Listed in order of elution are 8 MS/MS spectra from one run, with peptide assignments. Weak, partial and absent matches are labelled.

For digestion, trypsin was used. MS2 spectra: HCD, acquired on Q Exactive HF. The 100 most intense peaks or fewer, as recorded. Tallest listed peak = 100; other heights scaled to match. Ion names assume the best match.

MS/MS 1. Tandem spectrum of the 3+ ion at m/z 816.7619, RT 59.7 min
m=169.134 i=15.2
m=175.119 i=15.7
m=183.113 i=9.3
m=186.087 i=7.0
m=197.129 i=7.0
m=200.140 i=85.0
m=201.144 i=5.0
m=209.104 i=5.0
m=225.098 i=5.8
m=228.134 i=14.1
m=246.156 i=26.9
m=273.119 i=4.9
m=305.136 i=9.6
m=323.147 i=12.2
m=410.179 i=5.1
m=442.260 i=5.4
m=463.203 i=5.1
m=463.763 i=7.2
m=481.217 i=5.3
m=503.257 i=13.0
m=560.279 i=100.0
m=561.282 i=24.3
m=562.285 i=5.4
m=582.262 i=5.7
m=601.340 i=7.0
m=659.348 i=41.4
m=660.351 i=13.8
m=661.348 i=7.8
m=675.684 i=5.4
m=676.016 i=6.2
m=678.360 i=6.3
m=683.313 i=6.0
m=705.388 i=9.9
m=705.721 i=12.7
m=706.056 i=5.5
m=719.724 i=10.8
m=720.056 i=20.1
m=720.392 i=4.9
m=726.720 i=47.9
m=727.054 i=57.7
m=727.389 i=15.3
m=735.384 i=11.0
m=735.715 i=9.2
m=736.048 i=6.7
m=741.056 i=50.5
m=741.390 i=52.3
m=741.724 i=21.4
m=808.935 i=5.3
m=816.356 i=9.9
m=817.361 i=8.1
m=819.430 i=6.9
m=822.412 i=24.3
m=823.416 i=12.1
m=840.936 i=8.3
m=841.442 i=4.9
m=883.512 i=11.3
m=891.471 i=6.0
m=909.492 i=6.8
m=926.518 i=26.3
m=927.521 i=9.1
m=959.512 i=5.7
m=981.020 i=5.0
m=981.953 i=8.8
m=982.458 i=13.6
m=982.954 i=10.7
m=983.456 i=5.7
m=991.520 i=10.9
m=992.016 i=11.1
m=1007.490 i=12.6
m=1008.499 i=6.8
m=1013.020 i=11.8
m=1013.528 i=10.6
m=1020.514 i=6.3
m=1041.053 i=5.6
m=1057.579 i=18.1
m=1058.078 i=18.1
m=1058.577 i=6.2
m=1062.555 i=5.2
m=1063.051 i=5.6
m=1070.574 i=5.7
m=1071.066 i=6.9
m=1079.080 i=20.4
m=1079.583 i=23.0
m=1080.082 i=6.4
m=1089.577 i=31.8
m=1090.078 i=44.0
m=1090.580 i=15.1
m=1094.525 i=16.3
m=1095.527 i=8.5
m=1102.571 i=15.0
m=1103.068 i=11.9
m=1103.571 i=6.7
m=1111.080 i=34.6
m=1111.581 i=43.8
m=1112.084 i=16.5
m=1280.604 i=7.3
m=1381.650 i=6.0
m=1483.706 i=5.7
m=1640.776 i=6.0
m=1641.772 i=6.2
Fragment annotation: y1+ +R = 175.12 | y2+ +A = 246.16 | y6+ = 601.34 | y9+ +PGK[+43.0058] = 926.52 | y9++ = 463.76 | y15++ = 840.94 | y19++ = 1013.02 | y20++ +V = 1062.56 | y21++ +P = 1111.08 | y21+++ = 741.06 | b2+ +NI = 228.13 | y9-NH3+ = 909.49 | y15-CH4SO++ = 808.94 | y19-CH4SO++ = 981.02 | y21-CH4SO++ = 1079.08 | y21-NH3++ = 1102.57 | a2+ = 200.14 | a2+ isotope = 201.14 | y21+++ isotope = 741.39 | y21+++ 2nd isotope = 741.72 | y15++ isotope = 841.44 | y9+ isotope = 927.52 | y19++ isotope = 1013.53 | y20++ isotope = 1063.05 | y21-CH4SO++ isotope = 1079.58 | y21-CH4SO++ 2nd isotope = 1080.08 | y21-NH3++ isotope = 1103.07 | y21-NH3++ 2nd isotope = 1103.57 | y21++ isotope = 1111.58 | y21++ 2nd isotope = 1112.08
Ranked matches:
1) NIPVGSTVHNVEM[+15.9949]KPGK[+43.0058]GGQLAR (30%)
2) something unlisted (70%)

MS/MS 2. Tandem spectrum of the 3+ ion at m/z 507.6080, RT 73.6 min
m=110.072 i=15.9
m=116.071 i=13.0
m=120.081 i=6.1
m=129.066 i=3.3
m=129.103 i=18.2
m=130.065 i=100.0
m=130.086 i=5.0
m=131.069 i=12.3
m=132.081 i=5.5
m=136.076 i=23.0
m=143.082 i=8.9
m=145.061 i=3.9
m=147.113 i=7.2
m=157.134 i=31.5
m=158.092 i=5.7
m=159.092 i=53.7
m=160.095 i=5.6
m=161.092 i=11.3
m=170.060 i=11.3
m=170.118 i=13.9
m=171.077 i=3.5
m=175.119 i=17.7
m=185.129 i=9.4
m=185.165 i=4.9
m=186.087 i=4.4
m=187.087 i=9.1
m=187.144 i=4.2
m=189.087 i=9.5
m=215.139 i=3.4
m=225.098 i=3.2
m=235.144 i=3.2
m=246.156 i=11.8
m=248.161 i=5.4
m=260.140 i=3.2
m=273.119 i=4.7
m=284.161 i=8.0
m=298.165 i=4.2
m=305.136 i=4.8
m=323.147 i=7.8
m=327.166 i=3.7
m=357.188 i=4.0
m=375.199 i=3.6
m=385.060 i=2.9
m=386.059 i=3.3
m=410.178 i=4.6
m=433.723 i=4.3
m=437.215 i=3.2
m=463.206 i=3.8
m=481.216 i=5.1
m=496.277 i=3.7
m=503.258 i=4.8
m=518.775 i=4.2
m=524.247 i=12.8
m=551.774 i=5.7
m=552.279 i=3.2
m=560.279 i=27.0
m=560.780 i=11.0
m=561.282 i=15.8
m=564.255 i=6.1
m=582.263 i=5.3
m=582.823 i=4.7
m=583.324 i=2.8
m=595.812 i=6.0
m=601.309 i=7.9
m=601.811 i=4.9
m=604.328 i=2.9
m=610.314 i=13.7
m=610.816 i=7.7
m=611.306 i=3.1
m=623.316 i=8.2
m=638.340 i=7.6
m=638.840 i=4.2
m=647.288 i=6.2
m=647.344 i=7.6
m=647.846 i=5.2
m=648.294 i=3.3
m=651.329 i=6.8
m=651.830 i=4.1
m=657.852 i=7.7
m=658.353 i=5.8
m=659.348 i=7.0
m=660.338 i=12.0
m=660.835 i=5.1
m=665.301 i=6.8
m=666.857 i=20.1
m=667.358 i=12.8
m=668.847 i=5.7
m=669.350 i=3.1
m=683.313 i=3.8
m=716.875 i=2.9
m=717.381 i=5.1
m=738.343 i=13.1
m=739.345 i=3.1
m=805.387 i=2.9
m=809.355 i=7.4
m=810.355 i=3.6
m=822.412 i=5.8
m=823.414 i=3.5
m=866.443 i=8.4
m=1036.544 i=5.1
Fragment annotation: y1+ +R = 175.12 | y3+ +FD = 437.22 | y4+ +S = 524.25 | y5+ +V = 623.32 | y6+ +D = 738.34 | y7+ +K = 866.44 | y7++ = 433.72 | y9+ +GI = 1036.54 | y9++ = 518.78 | y10++ +K[+43.0058] = 604.33 | y11++ +E = 668.85 | b2+ +AL = 185.13 | y1-NH3+ = 158.09 | y2-NH3+ = 273.12 | y10-NH3++ = 595.81 | y11-NH3++ = 660.34 | y12-NH3++ = 716.88 | a2+ = 157.13 | immonium F = 120.08 | y11-NH3++ isotope = 660.84 | y11++ isotope = 669.35 | y6+ isotope = 739.35
Ranked matches:
1) ALEK[+43.0058]GIKDVSFDR (80%)
2) [+43.0058]-ALEKGIKDVSFDR (5%)
3) something unlisted (15%)
The doubt is over which residue is modified.

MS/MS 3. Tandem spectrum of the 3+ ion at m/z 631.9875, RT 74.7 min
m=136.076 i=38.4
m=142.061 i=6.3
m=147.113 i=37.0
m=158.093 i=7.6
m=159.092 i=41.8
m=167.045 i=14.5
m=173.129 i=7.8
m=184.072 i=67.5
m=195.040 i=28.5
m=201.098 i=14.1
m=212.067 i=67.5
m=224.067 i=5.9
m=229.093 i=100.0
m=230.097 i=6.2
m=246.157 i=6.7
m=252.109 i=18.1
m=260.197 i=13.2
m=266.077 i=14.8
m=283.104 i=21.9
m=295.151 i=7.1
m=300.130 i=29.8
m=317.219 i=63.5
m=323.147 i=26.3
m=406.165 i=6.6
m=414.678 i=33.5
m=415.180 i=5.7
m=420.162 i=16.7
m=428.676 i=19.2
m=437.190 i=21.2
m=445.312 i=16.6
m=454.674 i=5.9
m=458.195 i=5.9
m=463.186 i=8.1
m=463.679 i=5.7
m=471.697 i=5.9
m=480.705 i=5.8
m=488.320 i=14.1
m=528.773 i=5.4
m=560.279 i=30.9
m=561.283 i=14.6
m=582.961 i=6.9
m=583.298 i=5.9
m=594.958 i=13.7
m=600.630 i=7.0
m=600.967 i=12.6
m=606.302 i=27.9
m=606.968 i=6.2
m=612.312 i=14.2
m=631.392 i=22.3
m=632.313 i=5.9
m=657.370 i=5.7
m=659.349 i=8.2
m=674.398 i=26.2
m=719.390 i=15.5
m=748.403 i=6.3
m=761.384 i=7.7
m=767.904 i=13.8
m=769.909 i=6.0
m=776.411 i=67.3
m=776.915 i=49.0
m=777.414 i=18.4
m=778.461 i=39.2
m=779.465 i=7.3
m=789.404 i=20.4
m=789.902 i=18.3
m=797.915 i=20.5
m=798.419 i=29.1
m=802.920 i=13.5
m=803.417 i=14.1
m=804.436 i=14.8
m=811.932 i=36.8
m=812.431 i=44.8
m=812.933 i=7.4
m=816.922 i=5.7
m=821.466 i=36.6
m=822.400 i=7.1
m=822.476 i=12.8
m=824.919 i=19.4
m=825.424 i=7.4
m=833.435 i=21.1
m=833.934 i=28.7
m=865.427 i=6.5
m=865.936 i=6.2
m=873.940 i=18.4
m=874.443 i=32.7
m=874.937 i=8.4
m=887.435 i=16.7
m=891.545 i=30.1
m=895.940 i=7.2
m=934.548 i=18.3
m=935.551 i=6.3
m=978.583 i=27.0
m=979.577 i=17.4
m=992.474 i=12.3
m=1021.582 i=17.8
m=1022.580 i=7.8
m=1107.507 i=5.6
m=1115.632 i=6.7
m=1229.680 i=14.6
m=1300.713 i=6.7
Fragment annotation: y1+ +K = 147.11 | y2+ +L = 260.20 | y3+ +G = 317.22 | y4+ +K[+43.0058] = 488.32 | y5+ +W = 674.40 | y6+ +F = 821.47 | y7+ +L = 934.55 | y8+ +S = 1021.58 | y14++ = 797.92 | y15++ +A = 833.44 | b2+ +NN = 229.09 | b3+ +A = 300.13 | b9++ = 437.19 | b10++ +S = 480.71 | y5-NH3+ = 657.37 | y6-NH3+ = 804.44 | y14-NH3++ = 789.40 | y15-NH3++ = 824.92 | b2-NH3+ = 212.07 | b3-NH3+ = 283.10 | b9-NH3++ = 428.68 | b10-H2O++ = 471.70 | b16-H2O++ = 865.43 | a2+ = 201.10 | internal GGH = 252.11 | internal HAN = 323.15 | immonium W = 159.09 | b2+ isotope = 230.10 | y14-NH3++ isotope = 789.90 | y14++ isotope = 798.42 | y6+ isotope = 822.48 | y15-NH3++ isotope = 825.42 | y15++ isotope = 833.93 | b16-H2O++ isotope = 865.94 | y7+ isotope = 935.55 | y8+ isotope = 1022.58
Ranked matches:
1) NNAGGHANHSLFWK[+43.0058]GLK (90%)

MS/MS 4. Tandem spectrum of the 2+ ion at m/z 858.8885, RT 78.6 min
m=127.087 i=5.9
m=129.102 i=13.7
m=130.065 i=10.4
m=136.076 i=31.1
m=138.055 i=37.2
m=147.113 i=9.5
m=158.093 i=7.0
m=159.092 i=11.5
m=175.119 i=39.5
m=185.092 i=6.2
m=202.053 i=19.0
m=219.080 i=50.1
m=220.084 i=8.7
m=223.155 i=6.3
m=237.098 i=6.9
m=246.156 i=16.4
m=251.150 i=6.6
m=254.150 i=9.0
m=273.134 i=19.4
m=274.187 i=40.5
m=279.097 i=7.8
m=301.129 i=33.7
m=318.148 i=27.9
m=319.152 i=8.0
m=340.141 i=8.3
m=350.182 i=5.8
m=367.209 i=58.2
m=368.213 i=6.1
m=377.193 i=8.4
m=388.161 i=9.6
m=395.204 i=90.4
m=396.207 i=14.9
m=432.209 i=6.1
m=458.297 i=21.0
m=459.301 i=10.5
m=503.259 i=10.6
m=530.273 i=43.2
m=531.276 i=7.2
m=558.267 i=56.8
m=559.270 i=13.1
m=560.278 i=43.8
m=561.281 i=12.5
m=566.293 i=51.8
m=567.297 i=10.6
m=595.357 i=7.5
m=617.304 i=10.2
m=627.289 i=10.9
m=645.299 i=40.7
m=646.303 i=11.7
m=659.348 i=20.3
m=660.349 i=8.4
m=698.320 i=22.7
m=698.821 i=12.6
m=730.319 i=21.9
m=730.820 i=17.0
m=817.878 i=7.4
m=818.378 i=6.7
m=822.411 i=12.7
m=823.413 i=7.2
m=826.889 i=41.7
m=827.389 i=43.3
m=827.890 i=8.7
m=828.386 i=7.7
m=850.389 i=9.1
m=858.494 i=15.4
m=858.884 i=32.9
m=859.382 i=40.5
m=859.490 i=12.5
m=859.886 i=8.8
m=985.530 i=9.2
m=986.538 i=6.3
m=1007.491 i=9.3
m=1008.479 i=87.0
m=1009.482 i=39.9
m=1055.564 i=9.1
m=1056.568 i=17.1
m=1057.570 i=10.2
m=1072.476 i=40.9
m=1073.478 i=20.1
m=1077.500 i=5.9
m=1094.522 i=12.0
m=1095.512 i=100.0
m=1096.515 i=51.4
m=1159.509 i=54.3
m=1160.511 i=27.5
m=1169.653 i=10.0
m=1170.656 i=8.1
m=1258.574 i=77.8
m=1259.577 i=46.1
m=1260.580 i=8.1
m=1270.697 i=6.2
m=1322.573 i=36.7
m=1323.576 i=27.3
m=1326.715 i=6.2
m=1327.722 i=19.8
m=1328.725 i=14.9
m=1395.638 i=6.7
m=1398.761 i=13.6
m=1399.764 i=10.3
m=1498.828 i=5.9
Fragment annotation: nothing assigned
Ranked matches: no confident match

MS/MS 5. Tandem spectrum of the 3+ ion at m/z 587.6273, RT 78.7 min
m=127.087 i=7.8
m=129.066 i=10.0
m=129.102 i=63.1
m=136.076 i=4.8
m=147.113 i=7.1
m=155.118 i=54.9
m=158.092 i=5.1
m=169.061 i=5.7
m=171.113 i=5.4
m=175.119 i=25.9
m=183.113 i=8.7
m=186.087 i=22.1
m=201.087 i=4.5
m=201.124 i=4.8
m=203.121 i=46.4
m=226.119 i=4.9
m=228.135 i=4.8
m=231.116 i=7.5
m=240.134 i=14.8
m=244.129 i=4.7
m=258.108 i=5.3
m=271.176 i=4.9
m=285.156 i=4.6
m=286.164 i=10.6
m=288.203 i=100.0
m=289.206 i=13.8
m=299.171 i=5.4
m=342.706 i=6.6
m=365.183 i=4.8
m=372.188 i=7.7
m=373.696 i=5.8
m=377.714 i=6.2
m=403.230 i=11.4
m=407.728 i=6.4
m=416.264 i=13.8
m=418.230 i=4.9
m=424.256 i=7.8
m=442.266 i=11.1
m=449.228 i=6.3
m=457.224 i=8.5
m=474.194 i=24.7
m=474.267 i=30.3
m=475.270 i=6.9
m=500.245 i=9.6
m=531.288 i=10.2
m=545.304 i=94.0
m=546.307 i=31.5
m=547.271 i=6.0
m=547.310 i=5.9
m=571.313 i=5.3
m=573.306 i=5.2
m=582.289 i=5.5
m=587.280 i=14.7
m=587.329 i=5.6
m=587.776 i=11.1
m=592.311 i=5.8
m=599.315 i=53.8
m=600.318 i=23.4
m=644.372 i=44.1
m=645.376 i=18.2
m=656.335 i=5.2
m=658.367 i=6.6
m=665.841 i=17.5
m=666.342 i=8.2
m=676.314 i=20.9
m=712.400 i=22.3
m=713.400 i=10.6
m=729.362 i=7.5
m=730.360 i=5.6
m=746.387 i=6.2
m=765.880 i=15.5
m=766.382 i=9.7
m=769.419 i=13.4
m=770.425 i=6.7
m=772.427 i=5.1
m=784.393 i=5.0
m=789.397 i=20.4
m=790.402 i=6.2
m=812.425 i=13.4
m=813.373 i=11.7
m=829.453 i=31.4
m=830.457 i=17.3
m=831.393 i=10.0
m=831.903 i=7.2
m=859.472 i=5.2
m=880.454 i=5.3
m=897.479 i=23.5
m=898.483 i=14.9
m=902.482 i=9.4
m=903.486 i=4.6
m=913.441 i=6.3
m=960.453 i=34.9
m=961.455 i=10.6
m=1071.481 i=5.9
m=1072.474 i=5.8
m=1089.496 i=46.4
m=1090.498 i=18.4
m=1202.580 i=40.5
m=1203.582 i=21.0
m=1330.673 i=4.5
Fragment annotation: y1+ +R = 175.12 | y3+ +LQ = 416.26 | y4+ +D = 531.29 | y8+ = 960.45 | y9+ +E = 1089.50 | y10+ +L = 1202.58 | y11+ +K = 1330.67 | y11++ = 665.84 | y13++ +AE = 765.88 | y14++ +M = 831.39 | b2+ +VM = 231.12 | y1-NH3+ = 158.09 | y9-H2O+ = 1071.48 | b7-NH3+ = 784.39 | a2+ = 203.12 | internal AEKL = 442.27 | y11++ isotope = 666.34 | y13++ isotope = 766.38 | y8+ isotope = 961.46 | y9-H2O+ isotope = 1072.47 | y9+ isotope = 1090.50 | y10+ isotope = 1203.58
Ranked matches:
1) VMAEKLEFN[-17.0265]GQDLQR (50%)
2) VMAEKLEFNGQ[-17.0265]DLQR (20%)
3) something unlisted (30%)
The doubt is over which residue is modified.

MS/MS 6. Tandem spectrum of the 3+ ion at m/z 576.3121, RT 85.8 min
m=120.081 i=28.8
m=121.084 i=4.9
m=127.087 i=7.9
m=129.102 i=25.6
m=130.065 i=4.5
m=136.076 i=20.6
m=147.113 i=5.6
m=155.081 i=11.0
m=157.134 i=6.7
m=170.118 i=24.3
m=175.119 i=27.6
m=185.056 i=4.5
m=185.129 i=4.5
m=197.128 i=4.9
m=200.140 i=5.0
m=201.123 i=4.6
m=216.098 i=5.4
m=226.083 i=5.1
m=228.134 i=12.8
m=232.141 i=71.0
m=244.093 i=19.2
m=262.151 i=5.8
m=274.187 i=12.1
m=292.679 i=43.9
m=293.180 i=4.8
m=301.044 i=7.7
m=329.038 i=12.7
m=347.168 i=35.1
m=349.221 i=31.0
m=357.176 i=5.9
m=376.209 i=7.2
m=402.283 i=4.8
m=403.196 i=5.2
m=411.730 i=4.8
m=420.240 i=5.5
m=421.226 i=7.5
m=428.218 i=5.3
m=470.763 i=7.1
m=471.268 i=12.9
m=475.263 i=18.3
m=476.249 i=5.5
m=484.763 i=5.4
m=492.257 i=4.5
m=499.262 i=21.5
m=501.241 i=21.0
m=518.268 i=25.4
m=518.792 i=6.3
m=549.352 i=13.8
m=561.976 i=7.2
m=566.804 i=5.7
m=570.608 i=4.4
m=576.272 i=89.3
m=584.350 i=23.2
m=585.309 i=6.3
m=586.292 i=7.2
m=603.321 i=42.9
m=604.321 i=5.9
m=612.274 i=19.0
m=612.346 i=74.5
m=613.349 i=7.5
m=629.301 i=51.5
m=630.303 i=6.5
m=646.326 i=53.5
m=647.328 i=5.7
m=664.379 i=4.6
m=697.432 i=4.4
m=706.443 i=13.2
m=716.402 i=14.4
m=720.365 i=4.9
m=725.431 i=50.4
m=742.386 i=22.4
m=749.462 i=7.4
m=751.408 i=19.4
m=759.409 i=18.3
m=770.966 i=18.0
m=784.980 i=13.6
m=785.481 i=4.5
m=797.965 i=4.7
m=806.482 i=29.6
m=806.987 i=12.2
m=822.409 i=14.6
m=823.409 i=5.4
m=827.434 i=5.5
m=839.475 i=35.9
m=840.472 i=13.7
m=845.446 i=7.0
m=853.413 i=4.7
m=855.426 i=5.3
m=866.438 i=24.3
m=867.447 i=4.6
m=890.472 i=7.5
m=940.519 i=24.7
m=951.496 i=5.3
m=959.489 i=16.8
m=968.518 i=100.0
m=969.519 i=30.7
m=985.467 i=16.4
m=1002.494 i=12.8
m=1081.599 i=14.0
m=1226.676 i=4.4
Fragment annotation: y1+ +R = 175.12 | y2+ +G = 232.14 | y3+ +D = 347.17 | y4+ +K[+43.0058] = 518.27 | y5+ +Q = 646.33 | y6+ +L = 759.41 | y8+ +NE = 1002.49 | b4+ = 499.26 | b5+ +I = 612.35 | b6+ +L = 725.43 | b7+ +N = 839.48 | b7++ = 420.24 | b8+ +E = 968.52 | b8++ = 484.76 | b9+ +L = 1081.60 | y4-NH3+ = 501.24 | y5-NH3+ = 629.30 | y6-NH3+ = 742.39 | y8-NH3+ = 985.47 | b7-NH3++ = 411.73 | b8-NH3+ = 951.50 | b8-NH3++ = 476.25 | a2+ = 201.12 | a4+ = 471.27 | a5+ = 584.35 | a6+ = 697.43 | a8+ = 940.52 | internal NI-CO = 200.14 | internal NE-CO = 216.10 | internal NE-H2O = 226.08 | internal NI = 228.13 | internal NE = 244.09 | internal LNE = 357.18 | b5+ isotope = 613.35 | y5-NH3+ isotope = 630.30 | y5+ isotope = 647.33 | b7+ isotope = 840.47 | b8+ isotope = 969.52
Ranked matches:
1) IDRNILNELQK[+43.0058]DGR (90%)

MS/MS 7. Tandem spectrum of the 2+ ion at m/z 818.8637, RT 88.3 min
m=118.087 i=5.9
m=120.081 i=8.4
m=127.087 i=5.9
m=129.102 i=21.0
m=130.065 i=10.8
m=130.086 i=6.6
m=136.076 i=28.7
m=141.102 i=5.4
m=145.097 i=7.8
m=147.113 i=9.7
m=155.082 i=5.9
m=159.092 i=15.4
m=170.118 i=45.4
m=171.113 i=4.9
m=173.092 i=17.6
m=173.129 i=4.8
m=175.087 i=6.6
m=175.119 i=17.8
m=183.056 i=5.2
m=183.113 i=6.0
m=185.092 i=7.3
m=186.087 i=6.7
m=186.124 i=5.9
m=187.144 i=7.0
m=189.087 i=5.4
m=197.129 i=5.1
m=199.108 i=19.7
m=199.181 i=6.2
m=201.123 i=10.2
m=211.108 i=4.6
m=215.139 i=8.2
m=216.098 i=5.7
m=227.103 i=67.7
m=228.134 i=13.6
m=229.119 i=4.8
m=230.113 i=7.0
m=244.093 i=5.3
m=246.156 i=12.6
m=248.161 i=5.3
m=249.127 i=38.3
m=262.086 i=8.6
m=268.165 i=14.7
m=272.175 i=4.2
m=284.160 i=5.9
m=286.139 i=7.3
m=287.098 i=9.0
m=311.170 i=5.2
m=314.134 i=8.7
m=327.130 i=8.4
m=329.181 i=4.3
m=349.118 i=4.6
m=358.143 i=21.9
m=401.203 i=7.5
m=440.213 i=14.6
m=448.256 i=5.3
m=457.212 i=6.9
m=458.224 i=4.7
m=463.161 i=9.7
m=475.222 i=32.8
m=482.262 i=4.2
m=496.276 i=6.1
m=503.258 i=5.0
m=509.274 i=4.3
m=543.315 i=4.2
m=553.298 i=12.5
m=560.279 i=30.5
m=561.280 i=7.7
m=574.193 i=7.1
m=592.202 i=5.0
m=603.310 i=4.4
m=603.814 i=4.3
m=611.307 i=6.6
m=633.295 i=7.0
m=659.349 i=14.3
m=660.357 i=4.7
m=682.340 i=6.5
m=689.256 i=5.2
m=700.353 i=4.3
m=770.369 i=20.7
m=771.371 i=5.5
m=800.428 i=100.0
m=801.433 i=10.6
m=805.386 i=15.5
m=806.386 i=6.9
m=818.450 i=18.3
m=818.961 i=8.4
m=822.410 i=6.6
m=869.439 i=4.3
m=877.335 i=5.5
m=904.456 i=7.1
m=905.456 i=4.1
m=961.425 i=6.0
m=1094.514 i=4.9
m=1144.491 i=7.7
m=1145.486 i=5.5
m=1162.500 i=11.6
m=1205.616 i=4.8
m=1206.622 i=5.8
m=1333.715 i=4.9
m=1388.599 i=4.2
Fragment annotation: y1+ +V = 118.09 | y2+ +M = 249.13 | y4+ +PE = 475.22 | b2+ +AT = 173.09 | b4+ +ID = 401.20 | b5+ +G = 458.22 | b7+ +LE = 700.35 | b9+ +NM[+15.9949] = 961.43 | b11+ +NS = 1162.50 | b13+ +PE = 1388.60 | y4-H2O+ = 457.21 | b2-H2O+ = 155.08 | b3-H2O+ = 268.17 | b5-H2O+ = 440.21 | b6-H2O+ = 553.30 | b7-H2O+ = 682.34 | b11-H2O+ = 1144.49 | a2+ = 145.10 | internal IDG = 286.14 | internal SPE = 314.13 | internal M[+15.9949]NS = 349.12 | internal PEM = 358.14 | internal NM[+15.9949]NS = 463.16 | b11-H2O+ isotope = 1145.49
Ranked matches:
1) ATIDGLENM[+15.9949]NSPEMV (99%)

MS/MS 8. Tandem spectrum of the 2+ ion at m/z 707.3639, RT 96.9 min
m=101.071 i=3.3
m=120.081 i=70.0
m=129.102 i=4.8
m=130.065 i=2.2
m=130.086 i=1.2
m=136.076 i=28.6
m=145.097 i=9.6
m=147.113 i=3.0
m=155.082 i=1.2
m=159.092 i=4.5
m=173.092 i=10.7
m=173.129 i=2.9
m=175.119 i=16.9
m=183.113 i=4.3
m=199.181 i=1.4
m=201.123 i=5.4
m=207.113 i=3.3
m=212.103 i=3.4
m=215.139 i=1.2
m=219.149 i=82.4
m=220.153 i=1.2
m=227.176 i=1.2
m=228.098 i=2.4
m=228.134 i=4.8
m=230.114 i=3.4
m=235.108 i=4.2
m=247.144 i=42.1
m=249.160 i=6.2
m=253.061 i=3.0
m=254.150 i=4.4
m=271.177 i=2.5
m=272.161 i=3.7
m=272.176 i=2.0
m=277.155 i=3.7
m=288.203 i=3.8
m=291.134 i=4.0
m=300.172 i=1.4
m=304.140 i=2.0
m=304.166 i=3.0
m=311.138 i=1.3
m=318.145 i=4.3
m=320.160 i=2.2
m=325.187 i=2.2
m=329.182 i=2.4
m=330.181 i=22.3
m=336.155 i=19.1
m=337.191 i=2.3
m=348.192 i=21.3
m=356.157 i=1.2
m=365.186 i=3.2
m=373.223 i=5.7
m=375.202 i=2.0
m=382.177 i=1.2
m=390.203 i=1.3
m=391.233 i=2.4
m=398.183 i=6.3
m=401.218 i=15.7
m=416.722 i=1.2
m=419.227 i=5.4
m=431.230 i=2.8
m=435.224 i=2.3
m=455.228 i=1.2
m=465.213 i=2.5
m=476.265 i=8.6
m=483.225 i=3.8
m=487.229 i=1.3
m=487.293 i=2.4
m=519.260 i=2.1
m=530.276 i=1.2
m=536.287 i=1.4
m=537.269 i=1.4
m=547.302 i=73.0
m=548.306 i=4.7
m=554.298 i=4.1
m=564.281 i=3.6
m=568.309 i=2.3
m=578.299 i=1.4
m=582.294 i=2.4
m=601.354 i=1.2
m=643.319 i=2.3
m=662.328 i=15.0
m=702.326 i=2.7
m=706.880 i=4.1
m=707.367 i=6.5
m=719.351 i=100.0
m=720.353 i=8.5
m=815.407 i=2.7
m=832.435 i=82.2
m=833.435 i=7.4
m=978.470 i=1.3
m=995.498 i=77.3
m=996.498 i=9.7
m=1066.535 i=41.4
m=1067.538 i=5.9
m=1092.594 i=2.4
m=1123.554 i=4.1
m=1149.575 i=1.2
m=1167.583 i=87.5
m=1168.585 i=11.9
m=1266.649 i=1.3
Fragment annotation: nothing assigned
Ranked matches: unidentified